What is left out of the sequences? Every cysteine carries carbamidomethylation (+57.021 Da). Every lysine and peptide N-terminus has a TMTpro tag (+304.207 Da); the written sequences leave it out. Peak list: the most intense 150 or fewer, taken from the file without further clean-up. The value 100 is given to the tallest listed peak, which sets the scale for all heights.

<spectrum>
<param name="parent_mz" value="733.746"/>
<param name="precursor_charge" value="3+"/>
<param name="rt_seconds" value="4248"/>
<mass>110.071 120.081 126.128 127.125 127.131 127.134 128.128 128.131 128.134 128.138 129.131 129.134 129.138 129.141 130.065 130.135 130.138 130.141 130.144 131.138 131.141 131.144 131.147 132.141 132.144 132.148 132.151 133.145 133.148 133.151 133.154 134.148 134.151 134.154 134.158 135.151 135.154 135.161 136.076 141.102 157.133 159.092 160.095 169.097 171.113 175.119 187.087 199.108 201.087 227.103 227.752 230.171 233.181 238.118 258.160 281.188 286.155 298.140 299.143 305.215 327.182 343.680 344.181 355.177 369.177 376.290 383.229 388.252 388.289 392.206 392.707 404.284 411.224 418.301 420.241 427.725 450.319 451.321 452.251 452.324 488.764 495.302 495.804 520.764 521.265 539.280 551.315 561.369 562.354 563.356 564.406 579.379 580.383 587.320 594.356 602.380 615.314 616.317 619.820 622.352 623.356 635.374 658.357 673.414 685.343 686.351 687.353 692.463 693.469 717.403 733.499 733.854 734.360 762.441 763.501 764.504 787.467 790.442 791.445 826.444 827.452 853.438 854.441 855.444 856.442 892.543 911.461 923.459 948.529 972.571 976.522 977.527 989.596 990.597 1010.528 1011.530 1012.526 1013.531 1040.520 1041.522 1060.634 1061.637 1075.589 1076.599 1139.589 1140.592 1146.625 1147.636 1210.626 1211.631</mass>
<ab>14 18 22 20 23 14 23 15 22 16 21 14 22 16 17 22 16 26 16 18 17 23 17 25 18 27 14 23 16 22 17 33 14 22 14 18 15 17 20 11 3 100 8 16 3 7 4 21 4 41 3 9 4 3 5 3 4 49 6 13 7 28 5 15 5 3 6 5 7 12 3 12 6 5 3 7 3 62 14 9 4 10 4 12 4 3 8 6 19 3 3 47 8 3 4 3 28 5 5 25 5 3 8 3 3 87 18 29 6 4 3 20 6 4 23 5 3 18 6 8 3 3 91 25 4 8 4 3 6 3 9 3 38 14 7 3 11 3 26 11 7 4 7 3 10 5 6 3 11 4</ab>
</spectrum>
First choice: M[Oxidation]YAPAWVAPEALQK
Posterior probability: 99%
Bond coverage: 12 of 13
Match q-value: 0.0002
Source protein: Scaffold protein ILK (ILK, Q13418)
Precursor neutral mass: 2198.216 Da
Residues the ladder does not order: P4-A5
Ions assigned:
y1 451.321
y2 579.379
y3 692.463
y4 763.501
y5 892.543
y6 989.596
y6²⁺ 495.302
y7 1060.634
b1 452.251
b2 615.314
b3 686.351
b5 854.441
b6 1040.520
b7 1139.589
b8 1210.626
y2-H2O 561.369
y2-NH3 562.354
y6-NH3 972.571
b2-CH4SO 551.315
b3-CH4SO 622.352
b5-CH4SO 790.442
b6-CH4SO 976.522
b7-CH4SO 1075.589
b8-CH4SO 1146.625
a2 587.320
a3 658.357
a5 826.444
a6 1012.526
internal AP-CO 141.102
internal AP 169.097
internal VA 171.113
internal PE-CO 199.108
internal EA 201.087
internal PE 227.103
internal WV-CO 258.160
internal WV 286.155
internal APE 298.140
internal PAW 355.177
internal APEA 369.177
internal PEAL 411.224
internal PEALQ 539.280
immonium Y 136.076
immonium W 159.092
tag ion 305.215
reporter 126.128
reporter 127.125
reporter 127.131
reporter 127.134
reporter 128.128
reporter 128.131
reporter 128.134
reporter 128.138
reporter 129.131
reporter 129.134
reporter 129.138
reporter 129.141
reporter 130.135
reporter 130.138
reporter 130.141
reporter 130.144
reporter 131.138
reporter 131.141
reporter 131.144
reporter 131.147
reporter 132.141
reporter 132.144
reporter 132.148
reporter 132.151
reporter 133.145
reporter 133.148
reporter 133.151
reporter 133.154
reporter 134.148
reporter 134.151
reporter 134.154
reporter 134.158
reporter 135.151
reporter 135.154
reporter 135.161
immonium W M+1 160.095
internal APE M+1 299.143
y1 M+1 452.324
y6²⁺ M+1 495.804
y2-NH3 M+1 563.356
y2 M+1 580.383
b2 M+1 616.317
b3-CH4SO M+1 623.356
b3 M+1 687.353
y3 M+1 693.469
y4 M+1 764.504
b5-CH4SO M+1 791.445
a5 M+1 827.452
b5 M+1 855.444
b5 M+2 856.442
b6-CH4SO M+1 977.527
y6 M+1 990.597
a6 M+1 1013.531
b6 M+1 1041.522
y7 M+1 1061.637
b7-CH4SO M+1 1076.599
b7 M+1 1140.592
b8-CH4SO M+1 1147.636
b8 M+1 1211.631

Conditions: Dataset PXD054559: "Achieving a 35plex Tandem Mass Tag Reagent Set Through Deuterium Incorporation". The sample was taken from Homo sapiens. Sample details: material: cells. Enzyme: trypsin. Fragmentation technique: HCD.